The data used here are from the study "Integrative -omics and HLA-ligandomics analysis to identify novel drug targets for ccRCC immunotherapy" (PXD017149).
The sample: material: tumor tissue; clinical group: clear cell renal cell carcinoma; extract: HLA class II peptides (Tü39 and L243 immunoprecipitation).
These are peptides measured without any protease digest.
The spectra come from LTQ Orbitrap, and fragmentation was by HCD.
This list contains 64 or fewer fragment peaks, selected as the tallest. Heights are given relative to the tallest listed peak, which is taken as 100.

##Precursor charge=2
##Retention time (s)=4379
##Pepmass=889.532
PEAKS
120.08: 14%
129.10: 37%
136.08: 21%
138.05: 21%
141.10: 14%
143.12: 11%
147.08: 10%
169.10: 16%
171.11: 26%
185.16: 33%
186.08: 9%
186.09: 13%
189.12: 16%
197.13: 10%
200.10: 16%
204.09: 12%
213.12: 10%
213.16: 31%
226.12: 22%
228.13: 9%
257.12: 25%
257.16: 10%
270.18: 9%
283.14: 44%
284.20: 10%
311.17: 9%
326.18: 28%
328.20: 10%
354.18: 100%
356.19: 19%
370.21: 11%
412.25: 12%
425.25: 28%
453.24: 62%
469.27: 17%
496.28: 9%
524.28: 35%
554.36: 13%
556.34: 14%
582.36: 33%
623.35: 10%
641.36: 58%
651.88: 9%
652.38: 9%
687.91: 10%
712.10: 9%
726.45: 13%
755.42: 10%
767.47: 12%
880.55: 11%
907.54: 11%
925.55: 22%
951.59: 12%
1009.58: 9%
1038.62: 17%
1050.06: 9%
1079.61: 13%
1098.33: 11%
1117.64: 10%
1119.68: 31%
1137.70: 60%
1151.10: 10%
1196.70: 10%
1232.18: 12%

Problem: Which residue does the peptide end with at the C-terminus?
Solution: V, valine.

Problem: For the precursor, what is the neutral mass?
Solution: The calculation (m/z − 1.00728) × 2 returns 1777.049 Da.

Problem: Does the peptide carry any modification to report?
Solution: Negative.

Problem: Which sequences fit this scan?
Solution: VIAQGIGKLASVPAGGAVAV
Probability: 99%

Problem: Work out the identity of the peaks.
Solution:
  171.11 y2-H2O
  185.16 a2
  186.09 AGG internal
  189.12 y2
  213.16 b2
  226.12 PAG internal
  228.13 GIG internal
  257.12 AQG internal
  270.18 y3-H2O
  283.14 PAGG internal
  284.20 b3
  354.18 PAGGA internal
  356.19 QGIG internal
  370.21 IAQG internal
  412.25 b4
  453.24 PAGGAV internal
  469.27 b5
  554.36 a6
  582.36 b6
  641.36 y8
  767.47 b8
  880.55 b9
  951.59 b10
  1038.62 b11
  1119.68 b12-H2O
  1137.70 b12
  1196.70 y14

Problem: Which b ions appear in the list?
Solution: b2, b3, b4, b5, b6, b8, b9, b10, b11 and b12.

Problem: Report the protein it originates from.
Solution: Large ribosomal subunit protein P2 (RPLP2, P05387), residues 54 to 73.

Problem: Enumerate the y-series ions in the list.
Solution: y2, y8 and y14.

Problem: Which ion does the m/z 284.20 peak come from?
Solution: That peak, m/z 284.20, is b3: the first 3 residues (VIA), charge 1+.